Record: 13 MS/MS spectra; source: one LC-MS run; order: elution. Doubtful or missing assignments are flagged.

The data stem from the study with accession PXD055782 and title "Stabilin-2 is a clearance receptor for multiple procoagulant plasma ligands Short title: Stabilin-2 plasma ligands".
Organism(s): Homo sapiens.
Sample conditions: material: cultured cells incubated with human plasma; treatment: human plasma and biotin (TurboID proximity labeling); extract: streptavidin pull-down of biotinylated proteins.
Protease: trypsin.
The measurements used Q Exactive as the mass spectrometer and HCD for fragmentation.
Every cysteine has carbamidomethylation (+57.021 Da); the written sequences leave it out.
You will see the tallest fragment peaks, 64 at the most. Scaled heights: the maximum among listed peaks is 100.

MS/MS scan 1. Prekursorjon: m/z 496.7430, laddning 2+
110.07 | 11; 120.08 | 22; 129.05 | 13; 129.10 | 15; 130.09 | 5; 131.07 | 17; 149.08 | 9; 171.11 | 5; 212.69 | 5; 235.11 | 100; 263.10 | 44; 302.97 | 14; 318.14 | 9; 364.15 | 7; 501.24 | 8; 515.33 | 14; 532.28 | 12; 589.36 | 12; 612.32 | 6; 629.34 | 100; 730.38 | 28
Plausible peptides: {"DFTPNRDK": "probable"}
Ion assignments: 120.08 = imm. F, 129.10 = y1-18, 130.09 = y1-17, 235.11 = a2, 263.10 = b2, 364.15 = b3, 532.28 = y4, 629.34 = y5, 730.38 = y6

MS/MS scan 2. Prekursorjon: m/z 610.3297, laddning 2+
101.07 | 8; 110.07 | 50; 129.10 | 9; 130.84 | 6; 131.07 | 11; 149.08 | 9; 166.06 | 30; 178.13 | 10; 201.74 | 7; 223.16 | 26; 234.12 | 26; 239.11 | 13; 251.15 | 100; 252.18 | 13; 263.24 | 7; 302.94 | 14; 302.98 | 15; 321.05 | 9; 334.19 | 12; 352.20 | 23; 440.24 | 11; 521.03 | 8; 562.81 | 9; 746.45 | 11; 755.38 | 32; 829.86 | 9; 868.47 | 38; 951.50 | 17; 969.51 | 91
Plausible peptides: {"LHTLSVEHQR": "probable"}
Ion assignments: 101.07 = imm. Q, 110.07 = imm. H, 223.16 = a2, 239.11 = internal HT, 251.15 = b2, 334.19 = b3-18, 352.20 = b3, 440.24 = y3, 755.38 = y6, 868.47 = y7, 951.50 = y8-18, 969.51 = y8

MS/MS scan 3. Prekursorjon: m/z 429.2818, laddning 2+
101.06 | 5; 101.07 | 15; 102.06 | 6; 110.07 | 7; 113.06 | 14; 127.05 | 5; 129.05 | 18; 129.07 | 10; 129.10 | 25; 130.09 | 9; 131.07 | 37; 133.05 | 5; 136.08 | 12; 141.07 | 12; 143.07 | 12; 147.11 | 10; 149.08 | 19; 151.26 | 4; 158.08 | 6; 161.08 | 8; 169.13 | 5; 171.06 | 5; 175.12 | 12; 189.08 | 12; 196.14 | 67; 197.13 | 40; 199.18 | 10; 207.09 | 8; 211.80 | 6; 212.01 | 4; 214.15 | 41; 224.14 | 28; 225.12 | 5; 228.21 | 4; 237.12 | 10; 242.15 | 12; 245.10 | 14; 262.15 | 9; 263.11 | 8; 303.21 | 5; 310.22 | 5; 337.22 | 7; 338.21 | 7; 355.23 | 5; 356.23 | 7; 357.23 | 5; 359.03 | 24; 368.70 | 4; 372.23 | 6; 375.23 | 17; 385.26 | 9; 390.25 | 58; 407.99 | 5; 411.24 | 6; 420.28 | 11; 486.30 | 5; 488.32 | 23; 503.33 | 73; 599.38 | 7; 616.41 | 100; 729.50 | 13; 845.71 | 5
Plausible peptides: {"QLLLSRK": "secure"}
Ion assignments: 101.07 = a1, 129.10 = y1-18, 130.09 = y1-17, 147.11 = y1, 214.15 = a2, 224.14 = b2-18, 225.12 = b2-17, 242.15 = b2, 303.21 = y2, 337.22 = b3-18, 338.21 = b3-17, 355.23 = b3, 356.23 = b6^2, 357.23 = internal LSR, 372.23 = y3-18, 390.25 = y3, 420.28 = prec-18^2, 486.30 = y4-17, 503.33 = y4, 599.38 = y5-17, 616.41 = y5, 729.50 = y6

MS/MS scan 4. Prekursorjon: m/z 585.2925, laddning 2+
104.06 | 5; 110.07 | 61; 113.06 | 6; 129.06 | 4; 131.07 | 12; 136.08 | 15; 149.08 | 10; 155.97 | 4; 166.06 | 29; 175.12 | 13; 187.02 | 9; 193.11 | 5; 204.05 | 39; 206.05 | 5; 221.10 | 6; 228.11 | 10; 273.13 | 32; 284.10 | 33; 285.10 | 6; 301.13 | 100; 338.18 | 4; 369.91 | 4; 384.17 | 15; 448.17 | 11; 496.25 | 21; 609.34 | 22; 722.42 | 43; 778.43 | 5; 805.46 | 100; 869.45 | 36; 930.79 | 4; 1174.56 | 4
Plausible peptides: {"YHM[+15.9949]LLGTYR": "secure"}
Ion assignments: 110.07 = imm. H, 136.08 = imm. Y, 175.12 = y1, 273.13 = a2, 285.10 = internal HM[+15.9949], 301.13 = b2, 338.18 = y2, 384.17 = b3-64, 448.17 = b3, 496.25 = y4, 609.34 = y5, 722.42 = y6, 805.46 = y7-64, 869.45 = y7

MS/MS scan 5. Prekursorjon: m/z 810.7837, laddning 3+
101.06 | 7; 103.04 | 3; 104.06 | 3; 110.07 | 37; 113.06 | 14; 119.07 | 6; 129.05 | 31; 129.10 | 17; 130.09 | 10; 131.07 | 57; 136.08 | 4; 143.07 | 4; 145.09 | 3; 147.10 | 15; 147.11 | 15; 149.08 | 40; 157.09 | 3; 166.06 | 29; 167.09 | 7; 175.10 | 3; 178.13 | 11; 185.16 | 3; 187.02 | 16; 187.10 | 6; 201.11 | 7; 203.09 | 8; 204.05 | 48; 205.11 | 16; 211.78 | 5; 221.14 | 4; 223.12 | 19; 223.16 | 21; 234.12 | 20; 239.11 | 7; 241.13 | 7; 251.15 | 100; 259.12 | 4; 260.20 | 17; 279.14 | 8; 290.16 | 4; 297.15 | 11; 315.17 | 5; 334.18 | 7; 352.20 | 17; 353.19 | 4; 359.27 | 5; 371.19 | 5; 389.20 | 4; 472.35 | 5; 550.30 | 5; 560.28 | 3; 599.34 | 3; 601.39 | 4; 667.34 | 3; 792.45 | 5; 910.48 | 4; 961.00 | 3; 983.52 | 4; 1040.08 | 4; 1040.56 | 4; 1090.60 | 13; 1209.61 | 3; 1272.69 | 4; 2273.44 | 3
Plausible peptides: {"LHTLSVEHQREELKEELVLK": "probable"}
Ion assignments: 110.07 = imm. H, 129.10 = y1-18, 130.09 = y1-17, 147.11 = y1, 223.16 = a2, 251.15 = b2, 260.20 = y2, 334.18 = b3-18, 352.20 = b3, 359.27 = y3, 472.35 = y4, 601.39 = y5, 1040.08 = y17^2, 1090.60 = y18^2

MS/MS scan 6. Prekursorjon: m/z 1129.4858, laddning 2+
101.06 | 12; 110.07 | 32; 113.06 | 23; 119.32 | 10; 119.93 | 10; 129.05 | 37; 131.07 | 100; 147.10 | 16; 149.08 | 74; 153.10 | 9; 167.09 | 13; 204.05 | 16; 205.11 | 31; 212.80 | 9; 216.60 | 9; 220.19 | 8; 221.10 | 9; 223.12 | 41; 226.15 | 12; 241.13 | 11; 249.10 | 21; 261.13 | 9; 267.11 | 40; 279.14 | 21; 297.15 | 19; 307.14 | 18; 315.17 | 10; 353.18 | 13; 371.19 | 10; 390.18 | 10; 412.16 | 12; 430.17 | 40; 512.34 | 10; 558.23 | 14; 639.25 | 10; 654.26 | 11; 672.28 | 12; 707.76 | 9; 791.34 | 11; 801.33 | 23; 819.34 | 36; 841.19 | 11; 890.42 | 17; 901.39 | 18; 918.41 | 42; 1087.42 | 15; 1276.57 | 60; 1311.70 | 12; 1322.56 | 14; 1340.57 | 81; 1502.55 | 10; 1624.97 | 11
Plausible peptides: {"EHYQNFVPGVGCSM[+15.9949]TDICK": "probable"}
Ion assignments: 110.07 = imm. H, 249.10 = b2-18, 267.11 = b2, 307.14 = y2, 390.18 = internal QNF, 412.16 = b3-18, 430.17 = b3, 558.23 = b4, 654.26 = b5-18, 672.28 = b5, 801.33 = b6-18, 819.34 = b6, 890.42 = a7, 901.39 = b7-17, 918.41 = b7, 1087.42 = y9, 1276.57 = y12-64, 1322.56 = y12-18, 1340.57 = y12

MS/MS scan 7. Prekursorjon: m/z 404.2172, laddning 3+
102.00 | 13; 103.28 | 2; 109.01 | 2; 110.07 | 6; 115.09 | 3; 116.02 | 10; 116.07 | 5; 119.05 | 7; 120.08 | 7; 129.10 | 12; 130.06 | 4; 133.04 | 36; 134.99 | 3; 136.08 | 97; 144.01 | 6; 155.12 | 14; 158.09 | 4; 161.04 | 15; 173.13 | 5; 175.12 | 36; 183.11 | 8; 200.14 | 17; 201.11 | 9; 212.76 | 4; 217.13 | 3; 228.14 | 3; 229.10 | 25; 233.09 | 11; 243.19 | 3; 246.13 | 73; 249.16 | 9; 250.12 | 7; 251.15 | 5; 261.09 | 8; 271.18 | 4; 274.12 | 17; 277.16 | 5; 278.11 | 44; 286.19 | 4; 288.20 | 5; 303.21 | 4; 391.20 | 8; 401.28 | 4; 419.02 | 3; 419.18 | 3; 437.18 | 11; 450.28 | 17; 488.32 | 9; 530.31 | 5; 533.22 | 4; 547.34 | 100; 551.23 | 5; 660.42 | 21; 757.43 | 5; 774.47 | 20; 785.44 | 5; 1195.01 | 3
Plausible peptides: {"CLYNLPFKR": "secure"}
Ion assignments: 120.08 = imm. F, 133.04 = a1, 136.08 = imm. Y, 158.09 = y1-17, 175.12 = y1, 217.13 = y3-17^2, 246.13 = a2, 249.16 = internal LY-28, 250.12 = internal YN-28, 274.12 = b2, 277.16 = internal LY, 278.11 = internal YN, 286.19 = y2-17, 303.21 = y2, 391.20 = internal LYN, 419.18 = b3-18, 437.18 = b3, 450.28 = y3, 530.31 = y4-17, 533.22 = b4-18, 547.34 = y4, 551.23 = b4, 660.42 = y5, 757.43 = y6-17, 774.47 = y6

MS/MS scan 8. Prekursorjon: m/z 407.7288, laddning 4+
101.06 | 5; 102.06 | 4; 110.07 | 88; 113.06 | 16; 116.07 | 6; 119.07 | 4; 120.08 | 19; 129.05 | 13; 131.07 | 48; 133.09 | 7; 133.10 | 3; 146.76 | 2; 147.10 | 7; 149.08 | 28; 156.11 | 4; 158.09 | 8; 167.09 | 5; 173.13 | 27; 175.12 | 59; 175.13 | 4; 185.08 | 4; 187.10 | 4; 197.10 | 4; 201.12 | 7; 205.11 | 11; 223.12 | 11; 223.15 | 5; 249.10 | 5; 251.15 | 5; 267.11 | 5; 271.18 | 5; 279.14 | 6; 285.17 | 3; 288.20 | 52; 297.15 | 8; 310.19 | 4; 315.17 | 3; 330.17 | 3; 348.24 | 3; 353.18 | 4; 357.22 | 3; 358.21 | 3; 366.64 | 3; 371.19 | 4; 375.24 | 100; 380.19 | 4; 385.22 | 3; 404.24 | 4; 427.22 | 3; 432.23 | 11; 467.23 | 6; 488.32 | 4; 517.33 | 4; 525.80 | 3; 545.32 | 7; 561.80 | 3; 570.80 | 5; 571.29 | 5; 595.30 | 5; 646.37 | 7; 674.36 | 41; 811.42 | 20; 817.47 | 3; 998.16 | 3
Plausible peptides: {"GRAFLEHLTDLSIR": "secure"}
Ion assignments: 102.06 = imm. E, 110.07 = imm. H, 120.08 = imm. F, 158.09 = y1-17, 173.13 = internal LS-28, 175.12 = y1, 197.10 = b2-17, 201.12 = internal LS, 223.15 = internal HL-28, 249.10 = internal EH-18, 251.15 = internal HL, 267.11 = internal EH, 271.18 = y2-17, 285.17 = b3, 288.20 = y2, 330.17 = internal LTD, 357.22 = y3-18, 358.21 = y3-17, 375.24 = y3, 380.19 = internal LEH, 404.24 = a4, 432.23 = b4, 467.23 = internal HLTD, 488.32 = y4, 545.32 = b5, 570.80 = b10^2, 646.37 = a6, 674.36 = b6, 811.42 = b7, 817.47 = y7

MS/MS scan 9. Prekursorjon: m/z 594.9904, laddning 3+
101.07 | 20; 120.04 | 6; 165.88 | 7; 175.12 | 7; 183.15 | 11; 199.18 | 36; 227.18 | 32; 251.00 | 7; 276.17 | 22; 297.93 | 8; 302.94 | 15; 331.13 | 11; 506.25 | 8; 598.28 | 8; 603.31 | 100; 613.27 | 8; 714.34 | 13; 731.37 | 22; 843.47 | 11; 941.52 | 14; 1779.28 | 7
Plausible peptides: {"LLITASQDPLQPTETR": "probable"}
Ion assignments: 101.07 = imm. Q, 175.12 = y1, 199.18 = a2, 227.18 = b2, 276.17 = y2, 331.13 = internal SQD, 603.31 = y5, 714.34 = y6-17, 731.37 = y6

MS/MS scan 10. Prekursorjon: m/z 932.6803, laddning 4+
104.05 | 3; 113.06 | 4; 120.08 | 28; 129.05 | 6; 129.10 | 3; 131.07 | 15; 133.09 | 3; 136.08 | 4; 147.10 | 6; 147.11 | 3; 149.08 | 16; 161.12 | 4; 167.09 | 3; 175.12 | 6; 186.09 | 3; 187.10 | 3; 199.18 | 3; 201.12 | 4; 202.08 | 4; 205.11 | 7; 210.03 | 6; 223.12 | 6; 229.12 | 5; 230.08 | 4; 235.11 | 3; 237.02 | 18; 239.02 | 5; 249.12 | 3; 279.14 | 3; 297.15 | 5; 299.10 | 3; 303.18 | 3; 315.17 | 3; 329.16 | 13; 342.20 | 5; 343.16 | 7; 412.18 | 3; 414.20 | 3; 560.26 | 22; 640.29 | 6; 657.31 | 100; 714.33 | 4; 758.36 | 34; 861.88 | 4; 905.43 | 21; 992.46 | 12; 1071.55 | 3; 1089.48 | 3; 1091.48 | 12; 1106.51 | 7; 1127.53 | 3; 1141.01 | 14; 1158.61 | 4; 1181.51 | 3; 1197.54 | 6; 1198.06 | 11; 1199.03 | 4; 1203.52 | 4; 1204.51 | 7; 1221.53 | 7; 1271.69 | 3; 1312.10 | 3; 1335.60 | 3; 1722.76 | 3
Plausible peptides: {"MSFSSNLNHYGM[+15.9949]THVASVSDVLLDNSFTPPCQR": "favoured", "M[+15.9949]SFSSNLNHYGMTHVASVSDVLLDNSFTPPCQR": "outside chance"}
The peaks do not settle the modification site.
Ion assignments (top candidate): 104.05 = imm. M, 120.08 = imm. F, 136.08 = imm. Y, 175.12 = y1, 201.12 = internal LD-28, 202.08 = internal SN, 229.12 = internal LD, 230.08 = internal DN, 235.11 = internal SF, 249.12 = internal FT, 297.15 = internal SNL-18, 303.18 = y2, 315.17 = internal SNL, 329.16 = y5^2, 342.20 = internal LLD, 343.16 = internal LDN, 560.26 = y4, 640.29 = y5-17, 657.31 = y5, 758.36 = y6, 861.88 = b15^2, 905.43 = y7, 992.46 = y8, 1089.48 = y9-17, 1091.48 = b20^2, 1106.51 = y9, 1141.01 = b21^2, 1181.51 = b10, 1197.54 = b22^2, 1203.52 = y10-18, 1204.51 = y10-17, 1221.53 = y10, 1722.76 = b15

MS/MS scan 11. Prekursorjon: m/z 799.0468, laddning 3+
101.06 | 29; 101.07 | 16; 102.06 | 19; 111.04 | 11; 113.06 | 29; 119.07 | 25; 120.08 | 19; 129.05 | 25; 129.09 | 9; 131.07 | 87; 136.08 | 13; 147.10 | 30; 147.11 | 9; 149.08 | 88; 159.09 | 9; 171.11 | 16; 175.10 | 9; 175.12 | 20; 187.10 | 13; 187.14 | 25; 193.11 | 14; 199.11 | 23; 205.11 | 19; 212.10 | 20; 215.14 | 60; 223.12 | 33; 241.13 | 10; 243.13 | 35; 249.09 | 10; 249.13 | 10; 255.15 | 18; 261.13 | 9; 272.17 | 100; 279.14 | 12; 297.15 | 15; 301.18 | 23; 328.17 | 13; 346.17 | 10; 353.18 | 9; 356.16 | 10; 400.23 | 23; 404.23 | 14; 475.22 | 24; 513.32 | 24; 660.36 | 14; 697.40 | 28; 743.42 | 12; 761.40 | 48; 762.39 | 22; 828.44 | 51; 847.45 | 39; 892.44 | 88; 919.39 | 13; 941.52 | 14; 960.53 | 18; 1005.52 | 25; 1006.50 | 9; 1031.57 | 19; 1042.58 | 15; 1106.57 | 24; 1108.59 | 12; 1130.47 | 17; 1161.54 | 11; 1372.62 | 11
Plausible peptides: {"LEPTFESNNEQTIMTM[+15.9949]LQPR": "secure"}
Ion assignments: 101.07 = imm. Q, 102.06 = imm. E, 120.08 = imm. F, 175.12 = y1, 215.14 = a2, 243.13 = b2, 255.15 = y2-17, 272.17 = y2, 400.23 = y3, 475.22 = internal EPTF, 513.32 = y4, 660.36 = y5, 697.40 = y6-64, 761.40 = y6, 828.44 = y7-64, 892.44 = y7, 941.52 = y8-64, 1005.52 = y8, 1042.58 = y9-64, 1106.57 = y9, 1372.62 = b12-18

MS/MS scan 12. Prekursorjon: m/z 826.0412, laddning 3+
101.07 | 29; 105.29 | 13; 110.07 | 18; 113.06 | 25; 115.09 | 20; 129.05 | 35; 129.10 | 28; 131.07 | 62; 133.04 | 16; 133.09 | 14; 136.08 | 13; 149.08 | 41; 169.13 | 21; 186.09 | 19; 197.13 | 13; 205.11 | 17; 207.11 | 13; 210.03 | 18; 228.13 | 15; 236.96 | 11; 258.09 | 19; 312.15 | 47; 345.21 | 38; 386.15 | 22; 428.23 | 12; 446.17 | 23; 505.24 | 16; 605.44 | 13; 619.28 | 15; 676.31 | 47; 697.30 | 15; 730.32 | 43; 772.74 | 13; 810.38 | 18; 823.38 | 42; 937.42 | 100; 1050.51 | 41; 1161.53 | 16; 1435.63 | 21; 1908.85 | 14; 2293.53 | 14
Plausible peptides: {"GDGQVCLPVDPCQINFGNCPTK": "probable"}
Ion assignments: 101.07 = imm. Q, 129.10 = y1-18, 133.04 = imm. C(cam), 312.15 = internal PVD, 345.21 = y3, 386.15 = internal PCQ, 505.24 = y4, 619.28 = y5, 676.31 = y6, 697.30 = internal PVDPCQ, 730.32 = b7, 823.38 = y7, 937.42 = y8, 1050.51 = y9, 1161.53 = y10-17, 1435.63 = y12

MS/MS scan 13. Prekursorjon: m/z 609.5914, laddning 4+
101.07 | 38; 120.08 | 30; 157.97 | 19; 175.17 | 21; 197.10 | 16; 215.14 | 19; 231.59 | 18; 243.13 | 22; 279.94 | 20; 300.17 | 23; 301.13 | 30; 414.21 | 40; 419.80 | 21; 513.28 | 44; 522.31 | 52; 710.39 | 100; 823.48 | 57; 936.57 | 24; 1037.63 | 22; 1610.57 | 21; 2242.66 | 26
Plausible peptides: {"YHIVPFTQLEVATLISTPHIR": "probable"}
Ion assignments: 101.07 = imm. Q, 120.08 = imm. F, 215.14 = internal TL, 243.13 = internal LE, 301.13 = b2, 414.21 = b3, 513.28 = b4, 522.31 = y4, 710.39 = y6, 823.48 = y7, 936.57 = y8